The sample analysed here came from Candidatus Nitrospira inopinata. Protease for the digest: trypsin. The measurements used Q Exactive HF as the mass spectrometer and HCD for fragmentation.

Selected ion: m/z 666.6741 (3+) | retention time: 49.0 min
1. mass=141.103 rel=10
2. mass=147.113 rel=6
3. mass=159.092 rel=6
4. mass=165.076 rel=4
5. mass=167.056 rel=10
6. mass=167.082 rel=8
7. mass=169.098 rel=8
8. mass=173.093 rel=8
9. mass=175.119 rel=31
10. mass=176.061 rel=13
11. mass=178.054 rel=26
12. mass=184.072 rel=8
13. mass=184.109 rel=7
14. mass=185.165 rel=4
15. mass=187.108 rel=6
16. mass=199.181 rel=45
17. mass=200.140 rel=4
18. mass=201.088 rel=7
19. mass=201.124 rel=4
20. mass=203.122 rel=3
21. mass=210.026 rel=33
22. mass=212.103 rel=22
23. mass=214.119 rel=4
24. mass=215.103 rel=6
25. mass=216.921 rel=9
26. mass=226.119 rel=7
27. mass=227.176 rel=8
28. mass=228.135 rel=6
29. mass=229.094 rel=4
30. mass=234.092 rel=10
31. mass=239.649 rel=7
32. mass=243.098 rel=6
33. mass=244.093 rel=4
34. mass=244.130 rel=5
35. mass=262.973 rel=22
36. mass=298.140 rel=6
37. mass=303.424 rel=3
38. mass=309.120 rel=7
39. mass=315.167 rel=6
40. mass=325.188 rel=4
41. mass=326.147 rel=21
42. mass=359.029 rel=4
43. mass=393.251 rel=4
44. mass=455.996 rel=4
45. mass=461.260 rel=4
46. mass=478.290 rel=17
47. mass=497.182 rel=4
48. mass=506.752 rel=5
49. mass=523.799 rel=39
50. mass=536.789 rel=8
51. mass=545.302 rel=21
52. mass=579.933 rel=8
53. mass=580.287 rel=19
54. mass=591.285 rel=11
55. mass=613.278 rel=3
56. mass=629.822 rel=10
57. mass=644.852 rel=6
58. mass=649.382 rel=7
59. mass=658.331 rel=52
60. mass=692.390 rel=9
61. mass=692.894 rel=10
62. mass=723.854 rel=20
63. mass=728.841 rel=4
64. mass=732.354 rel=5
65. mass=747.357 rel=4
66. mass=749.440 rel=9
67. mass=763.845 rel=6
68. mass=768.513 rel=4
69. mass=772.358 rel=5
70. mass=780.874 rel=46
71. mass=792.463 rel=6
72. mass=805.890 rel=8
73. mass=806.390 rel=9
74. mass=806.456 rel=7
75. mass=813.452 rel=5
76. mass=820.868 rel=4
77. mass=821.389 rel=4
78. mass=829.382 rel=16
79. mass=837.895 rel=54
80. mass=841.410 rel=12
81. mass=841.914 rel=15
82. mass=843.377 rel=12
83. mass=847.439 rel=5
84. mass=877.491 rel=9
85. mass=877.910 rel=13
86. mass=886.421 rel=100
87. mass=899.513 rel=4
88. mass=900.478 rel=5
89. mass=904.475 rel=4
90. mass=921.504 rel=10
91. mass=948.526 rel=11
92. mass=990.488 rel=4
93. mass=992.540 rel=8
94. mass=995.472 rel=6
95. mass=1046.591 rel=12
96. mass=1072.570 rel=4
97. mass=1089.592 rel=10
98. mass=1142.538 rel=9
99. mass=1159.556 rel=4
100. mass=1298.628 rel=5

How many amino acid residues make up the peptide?
17 residues in total.

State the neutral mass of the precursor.
By the relation M = (m/z − 1.00728) × 3, M is 1997.000 Da.

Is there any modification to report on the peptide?
No modifications to list.

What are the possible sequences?
LIPNNMGVFTFNGDFRR, 99%

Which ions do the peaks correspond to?
175.119: y1, 478.290: y3, 239.649: y3++, 506.752: y8++, 1159.556: y9, 580.287: y9++, 629.822: y10++, 658.331: y11++, 723.854: y12++, 780.874: y13++, 837.895: y14++, 886.421: y15++, 591.285: y15+++, 227.176: b2, 461.260: y3-NH3, 747.357: y6-NH3, 995.472: y8-NH3, 1142.538: y9-NH3, 1298.628: y11-NH3, 772.358: y13-NH3++, 829.382: y14-NH3++, 877.910: y15-NH3++, 199.181: a2, 184.109: PN-CO internal, 212.103: PN internal, 229.094: NN internal, 325.188: IPN internal, 326.147: PNN internal, 613.278: PNNMGV internal